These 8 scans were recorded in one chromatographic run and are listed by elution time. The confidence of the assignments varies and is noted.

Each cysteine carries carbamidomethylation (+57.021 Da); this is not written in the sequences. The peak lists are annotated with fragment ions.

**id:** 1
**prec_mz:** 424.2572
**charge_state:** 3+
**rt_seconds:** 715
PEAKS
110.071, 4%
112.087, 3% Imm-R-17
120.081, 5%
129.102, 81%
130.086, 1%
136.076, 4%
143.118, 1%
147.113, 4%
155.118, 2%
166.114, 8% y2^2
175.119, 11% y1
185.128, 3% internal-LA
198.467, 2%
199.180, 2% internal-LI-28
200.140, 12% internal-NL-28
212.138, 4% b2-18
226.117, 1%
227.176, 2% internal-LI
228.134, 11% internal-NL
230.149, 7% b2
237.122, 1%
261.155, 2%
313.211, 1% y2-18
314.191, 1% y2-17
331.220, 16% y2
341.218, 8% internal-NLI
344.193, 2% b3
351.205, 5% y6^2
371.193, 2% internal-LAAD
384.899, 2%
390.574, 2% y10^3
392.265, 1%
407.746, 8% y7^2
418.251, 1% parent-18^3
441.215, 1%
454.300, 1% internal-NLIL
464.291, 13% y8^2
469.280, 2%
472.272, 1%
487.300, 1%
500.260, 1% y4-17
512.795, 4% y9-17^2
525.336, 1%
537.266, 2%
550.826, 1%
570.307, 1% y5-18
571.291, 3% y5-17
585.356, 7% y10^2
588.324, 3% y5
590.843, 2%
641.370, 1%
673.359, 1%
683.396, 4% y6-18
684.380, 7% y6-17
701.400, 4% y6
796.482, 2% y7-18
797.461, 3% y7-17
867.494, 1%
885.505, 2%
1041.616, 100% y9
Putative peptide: TKNLILAADRR
Probability correct: 0.99
Alternatives: none
Mods: none
Molecular formula: C54H99N19O16
Calculated mass: 1269.7517 Da
Precursor error: -1.5 ppm
Bonds covered: 8 of 10
Observed mass: 1269.750 Da

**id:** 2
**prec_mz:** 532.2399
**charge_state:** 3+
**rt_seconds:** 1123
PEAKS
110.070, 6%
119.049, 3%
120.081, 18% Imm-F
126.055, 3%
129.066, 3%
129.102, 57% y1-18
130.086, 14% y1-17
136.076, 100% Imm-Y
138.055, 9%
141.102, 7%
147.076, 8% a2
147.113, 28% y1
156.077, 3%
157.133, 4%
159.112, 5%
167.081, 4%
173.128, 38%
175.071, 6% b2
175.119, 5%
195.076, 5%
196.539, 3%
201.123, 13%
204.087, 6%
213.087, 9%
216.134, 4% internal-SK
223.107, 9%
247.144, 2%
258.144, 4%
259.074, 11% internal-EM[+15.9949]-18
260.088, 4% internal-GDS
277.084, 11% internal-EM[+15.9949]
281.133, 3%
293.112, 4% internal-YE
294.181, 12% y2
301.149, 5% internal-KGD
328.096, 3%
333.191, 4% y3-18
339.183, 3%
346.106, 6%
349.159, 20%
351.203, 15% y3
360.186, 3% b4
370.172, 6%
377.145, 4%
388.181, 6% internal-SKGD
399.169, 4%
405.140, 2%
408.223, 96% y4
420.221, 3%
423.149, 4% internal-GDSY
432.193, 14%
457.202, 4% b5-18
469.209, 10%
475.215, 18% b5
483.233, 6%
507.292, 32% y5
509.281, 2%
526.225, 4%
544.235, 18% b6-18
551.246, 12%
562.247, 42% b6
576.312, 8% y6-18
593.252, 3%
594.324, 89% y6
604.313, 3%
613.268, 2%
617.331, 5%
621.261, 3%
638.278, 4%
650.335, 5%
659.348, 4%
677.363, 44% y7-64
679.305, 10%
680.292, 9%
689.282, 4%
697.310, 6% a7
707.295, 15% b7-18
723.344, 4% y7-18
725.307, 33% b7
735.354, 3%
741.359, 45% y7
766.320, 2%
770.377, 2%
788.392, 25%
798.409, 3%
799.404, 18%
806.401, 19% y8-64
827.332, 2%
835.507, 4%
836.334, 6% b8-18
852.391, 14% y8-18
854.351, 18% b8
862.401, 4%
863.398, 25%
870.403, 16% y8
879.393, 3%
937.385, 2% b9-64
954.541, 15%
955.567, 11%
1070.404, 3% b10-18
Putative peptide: SSKGDSYEM[+15.9949]SVGGFK
Probability correct: 0.99
Alternatives: none
Mods: oxidation on M9
Molecular formula: C67H103N17O26S
Calculated mass: 1593.6981 Da
Precursor error: -0.1 ppm
Bonds covered: 12 of 14
Observed mass: 1593.698 Da

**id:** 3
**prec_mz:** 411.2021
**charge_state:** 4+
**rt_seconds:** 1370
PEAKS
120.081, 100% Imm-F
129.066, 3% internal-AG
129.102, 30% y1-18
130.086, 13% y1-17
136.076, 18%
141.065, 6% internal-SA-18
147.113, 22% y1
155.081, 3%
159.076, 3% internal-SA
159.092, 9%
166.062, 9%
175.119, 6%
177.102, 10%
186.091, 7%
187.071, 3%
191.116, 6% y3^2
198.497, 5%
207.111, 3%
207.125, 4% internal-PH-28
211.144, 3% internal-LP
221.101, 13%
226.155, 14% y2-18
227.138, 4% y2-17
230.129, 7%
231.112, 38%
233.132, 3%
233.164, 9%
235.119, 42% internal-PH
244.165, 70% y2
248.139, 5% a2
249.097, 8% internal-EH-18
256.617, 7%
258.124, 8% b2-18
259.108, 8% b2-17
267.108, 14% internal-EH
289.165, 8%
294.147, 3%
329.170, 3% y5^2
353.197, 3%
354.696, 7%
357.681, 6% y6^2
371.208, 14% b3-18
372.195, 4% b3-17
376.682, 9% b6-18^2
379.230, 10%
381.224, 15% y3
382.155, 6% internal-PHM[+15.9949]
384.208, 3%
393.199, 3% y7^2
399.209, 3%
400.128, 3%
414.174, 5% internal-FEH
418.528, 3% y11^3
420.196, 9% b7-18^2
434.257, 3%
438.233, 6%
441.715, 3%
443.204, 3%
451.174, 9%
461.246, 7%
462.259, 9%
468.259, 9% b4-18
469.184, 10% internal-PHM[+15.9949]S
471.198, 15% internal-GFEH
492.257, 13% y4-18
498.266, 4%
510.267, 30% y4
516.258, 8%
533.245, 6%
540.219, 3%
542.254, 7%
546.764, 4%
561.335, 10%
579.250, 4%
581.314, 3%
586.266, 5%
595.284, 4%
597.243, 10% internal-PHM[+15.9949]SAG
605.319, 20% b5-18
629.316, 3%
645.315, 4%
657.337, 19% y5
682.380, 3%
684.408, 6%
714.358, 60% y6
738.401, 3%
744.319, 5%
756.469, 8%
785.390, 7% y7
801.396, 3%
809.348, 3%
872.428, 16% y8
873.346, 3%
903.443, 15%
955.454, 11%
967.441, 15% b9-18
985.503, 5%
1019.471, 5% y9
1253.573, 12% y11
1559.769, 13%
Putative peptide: QFLPHM[+15.9949]SAGFEHPK
Probability correct: 0.99
Alternatives: none
Mods: oxidation on M6
Molecular formula: C75H108N20O20S
Calculated mass: 1640.7769 Da
Precursor error: +1.4 ppm
Bonds covered: 10 of 13
Observed mass: 1640.779 Da

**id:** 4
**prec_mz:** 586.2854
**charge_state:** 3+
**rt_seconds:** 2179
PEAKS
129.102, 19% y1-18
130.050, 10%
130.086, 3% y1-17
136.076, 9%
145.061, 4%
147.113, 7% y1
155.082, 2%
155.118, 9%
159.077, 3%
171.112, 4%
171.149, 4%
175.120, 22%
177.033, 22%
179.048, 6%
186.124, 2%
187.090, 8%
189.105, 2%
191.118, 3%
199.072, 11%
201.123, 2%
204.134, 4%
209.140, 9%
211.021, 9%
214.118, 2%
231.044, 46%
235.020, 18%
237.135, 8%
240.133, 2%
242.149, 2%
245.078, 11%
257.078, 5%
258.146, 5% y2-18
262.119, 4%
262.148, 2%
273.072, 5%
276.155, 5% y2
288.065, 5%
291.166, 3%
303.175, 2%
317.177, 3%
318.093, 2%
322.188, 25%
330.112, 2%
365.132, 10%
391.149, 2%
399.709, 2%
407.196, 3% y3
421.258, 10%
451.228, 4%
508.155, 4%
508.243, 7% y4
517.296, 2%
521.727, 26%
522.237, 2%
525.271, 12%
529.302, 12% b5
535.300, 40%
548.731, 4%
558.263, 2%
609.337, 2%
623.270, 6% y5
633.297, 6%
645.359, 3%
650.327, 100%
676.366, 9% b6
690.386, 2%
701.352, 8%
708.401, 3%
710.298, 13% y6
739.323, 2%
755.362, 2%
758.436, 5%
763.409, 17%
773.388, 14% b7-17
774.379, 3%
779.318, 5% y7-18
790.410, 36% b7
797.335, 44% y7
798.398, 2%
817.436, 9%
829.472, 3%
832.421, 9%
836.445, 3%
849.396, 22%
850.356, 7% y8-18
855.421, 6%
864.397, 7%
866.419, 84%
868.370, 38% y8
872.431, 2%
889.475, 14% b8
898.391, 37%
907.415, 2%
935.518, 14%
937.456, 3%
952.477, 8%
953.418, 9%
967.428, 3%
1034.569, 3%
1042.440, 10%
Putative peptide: KTGIEFNVASSDTMEK
Probability correct: 0.99
Alternatives: none
Mods: none
Molecular formula: C74H121N19O28S
Calculated mass: 1755.8349 Da
Precursor error: -0.3 ppm
Bonds covered: 11 of 15
Observed mass: 1755.834 Da

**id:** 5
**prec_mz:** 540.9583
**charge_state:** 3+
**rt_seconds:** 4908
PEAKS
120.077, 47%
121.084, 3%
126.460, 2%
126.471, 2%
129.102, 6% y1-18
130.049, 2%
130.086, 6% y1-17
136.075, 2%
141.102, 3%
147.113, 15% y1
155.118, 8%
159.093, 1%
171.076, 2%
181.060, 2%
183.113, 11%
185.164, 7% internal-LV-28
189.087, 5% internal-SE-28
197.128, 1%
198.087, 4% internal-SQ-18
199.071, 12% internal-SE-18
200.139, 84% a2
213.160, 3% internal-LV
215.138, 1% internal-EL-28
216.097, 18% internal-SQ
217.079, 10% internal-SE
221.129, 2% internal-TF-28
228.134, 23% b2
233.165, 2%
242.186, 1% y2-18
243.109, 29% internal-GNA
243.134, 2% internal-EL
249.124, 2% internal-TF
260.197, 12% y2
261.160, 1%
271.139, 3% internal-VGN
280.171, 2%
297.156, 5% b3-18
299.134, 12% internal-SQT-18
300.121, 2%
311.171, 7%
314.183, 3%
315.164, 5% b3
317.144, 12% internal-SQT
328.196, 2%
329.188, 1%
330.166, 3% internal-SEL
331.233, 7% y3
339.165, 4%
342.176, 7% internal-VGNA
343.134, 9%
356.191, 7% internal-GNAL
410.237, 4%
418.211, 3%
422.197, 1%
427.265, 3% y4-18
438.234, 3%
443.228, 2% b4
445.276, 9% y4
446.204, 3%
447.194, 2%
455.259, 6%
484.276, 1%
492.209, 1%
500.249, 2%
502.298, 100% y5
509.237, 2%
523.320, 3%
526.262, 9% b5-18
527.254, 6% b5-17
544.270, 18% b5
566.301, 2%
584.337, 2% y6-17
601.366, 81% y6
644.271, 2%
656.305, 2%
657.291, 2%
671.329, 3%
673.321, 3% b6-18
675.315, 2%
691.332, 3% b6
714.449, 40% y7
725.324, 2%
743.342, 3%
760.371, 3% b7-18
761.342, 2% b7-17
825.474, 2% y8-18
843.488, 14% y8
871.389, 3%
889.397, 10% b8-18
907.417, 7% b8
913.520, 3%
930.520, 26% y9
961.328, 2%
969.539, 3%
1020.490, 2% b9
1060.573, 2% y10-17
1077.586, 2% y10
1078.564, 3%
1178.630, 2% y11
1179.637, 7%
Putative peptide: NISQTFSELVGNALK
Probability correct: 0.99
Alternatives: none
Mods: none
Molecular formula: C71H117N19O24
Calculated mass: 1619.8519 Da
Precursor error: +0.7 ppm
Bonds covered: 13 of 14
Observed mass: 1619.853 Da

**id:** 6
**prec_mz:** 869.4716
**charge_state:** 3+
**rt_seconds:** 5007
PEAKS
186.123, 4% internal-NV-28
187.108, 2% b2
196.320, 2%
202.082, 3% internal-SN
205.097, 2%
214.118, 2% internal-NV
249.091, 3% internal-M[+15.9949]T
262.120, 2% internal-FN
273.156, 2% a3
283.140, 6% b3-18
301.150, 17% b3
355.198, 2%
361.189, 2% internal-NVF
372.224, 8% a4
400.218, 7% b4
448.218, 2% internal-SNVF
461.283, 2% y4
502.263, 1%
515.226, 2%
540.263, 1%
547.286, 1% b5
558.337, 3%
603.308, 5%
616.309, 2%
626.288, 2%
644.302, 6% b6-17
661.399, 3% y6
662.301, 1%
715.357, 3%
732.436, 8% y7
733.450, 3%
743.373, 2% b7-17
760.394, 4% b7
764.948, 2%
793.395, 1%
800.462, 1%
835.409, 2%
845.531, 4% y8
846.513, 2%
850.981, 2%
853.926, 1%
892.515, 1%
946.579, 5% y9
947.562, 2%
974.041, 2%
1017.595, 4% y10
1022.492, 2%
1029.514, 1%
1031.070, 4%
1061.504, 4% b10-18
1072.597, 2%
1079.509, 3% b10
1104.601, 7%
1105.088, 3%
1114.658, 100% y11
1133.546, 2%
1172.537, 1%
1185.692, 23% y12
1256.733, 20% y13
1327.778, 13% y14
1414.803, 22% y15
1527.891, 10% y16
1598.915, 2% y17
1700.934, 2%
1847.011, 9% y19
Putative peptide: VSNVFNVM[+15.9949]TALSAAAPATLASLASKR
Probability correct: 0.99
Alternatives: none
Mods: oxidation on M8
Molecular formula: C113H192N32O36S
Calculated mass: 2605.3898 Da
Precursor error: +1.2 ppm
Bonds covered: 18 of 25
Observed mass: 2605.393 Da

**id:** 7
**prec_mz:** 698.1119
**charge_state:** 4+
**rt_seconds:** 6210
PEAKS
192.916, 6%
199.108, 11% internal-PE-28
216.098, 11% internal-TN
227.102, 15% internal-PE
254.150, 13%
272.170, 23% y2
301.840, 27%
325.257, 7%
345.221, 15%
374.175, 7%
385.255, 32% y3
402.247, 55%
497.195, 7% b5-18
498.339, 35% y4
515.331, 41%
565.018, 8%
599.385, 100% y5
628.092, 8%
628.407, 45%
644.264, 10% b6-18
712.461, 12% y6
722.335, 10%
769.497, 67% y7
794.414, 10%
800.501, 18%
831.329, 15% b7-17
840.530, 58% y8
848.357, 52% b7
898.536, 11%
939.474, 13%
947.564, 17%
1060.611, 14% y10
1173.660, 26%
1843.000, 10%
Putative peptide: NPESSFWPAITNVATNGYAGLTIIPR
Probability correct: 0.90
Alternatives: none
Mods: none
Molecular formula: C127H193N33O38
Calculated mass: 2788.4184 Da
Precursor error: +0.0 ppm
Bonds covered: 9 of 25
Observed mass: 2788.418 Da

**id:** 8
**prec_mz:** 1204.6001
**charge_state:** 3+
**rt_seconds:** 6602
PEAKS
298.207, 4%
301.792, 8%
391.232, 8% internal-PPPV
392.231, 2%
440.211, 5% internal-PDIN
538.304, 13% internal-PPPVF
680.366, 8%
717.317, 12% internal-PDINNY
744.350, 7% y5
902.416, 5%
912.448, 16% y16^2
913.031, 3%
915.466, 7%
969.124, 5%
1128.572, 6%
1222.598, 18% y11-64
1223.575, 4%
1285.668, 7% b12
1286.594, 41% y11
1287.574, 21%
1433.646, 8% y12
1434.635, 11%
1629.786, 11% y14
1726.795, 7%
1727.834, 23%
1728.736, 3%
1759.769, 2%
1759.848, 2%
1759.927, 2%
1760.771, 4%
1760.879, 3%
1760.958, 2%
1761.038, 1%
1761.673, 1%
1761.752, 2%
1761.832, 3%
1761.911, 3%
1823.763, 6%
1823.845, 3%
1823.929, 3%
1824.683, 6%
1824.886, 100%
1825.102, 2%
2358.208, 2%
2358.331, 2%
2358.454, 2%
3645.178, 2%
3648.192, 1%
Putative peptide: ASPDINNYLALIISSSEPPPVFPATASDWHM[+15.9949]VR
Probability correct: 0.60
Alternatives: none
Observed mass: 3610.778 Da

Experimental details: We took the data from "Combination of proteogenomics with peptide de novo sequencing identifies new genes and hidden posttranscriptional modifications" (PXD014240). Species: Sordaria macrospora. Experimental condition: strain: R19027 (wild type); genotype: wild type; genome: PRJNA391581; material: mycelium; time: 7 days; medium: BMM liquid medium; method: trypsin digestion, pH 8. The proteins were cleaved with trypsin.